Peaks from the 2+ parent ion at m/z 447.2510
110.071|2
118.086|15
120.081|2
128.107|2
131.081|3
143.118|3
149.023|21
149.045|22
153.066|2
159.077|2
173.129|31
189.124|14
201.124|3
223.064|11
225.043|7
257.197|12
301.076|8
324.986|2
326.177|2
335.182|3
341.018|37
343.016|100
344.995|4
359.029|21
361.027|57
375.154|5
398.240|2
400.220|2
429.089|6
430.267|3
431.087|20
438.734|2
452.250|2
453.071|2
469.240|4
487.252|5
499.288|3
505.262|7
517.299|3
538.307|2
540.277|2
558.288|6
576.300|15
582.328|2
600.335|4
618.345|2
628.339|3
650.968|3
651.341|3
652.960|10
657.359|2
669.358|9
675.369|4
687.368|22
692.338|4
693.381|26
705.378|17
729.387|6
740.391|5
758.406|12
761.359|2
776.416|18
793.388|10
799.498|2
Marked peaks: y1 = 118.086, y2 = 189.124, y7 = 693.381, b2 = 201.124, b4 = 430.267, b5 = 517.299, b6 = 618.345, b7 = 705.378, b8 = 776.416, y7-H2O = 675.369, b5-H2O = 499.288, b6-H2O = 600.335, b7-H2O = 687.368, b8-H2O = 758.406, a2 = 173.129, parent-NH3^2+ = 438.734
Potential peptides:
1. SLKTSTSAV (99%)
Mods: none; Chemical formula: C37H68N10O15; Theoretical neutral mass: 892.4866 Da; Precursor mass error: +1.0 ppm; Backbone bonds with an ion: 6 of 8; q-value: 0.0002; From protein: Stalled ribosome sensor GCN1 (GCN1, Q92616); Position in protein: 434-442; Organism: Homo sapiens; Neutral mass: 892.487 Da; Residues the ladder does not order: S1-L2, K3-T4

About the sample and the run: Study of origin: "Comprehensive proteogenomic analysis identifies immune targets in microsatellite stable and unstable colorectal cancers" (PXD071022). The origin of the sample is Homo sapiens. No enzymatic digestion preceded the measurement of these peptides. Instrument = Orbitrap Ascend.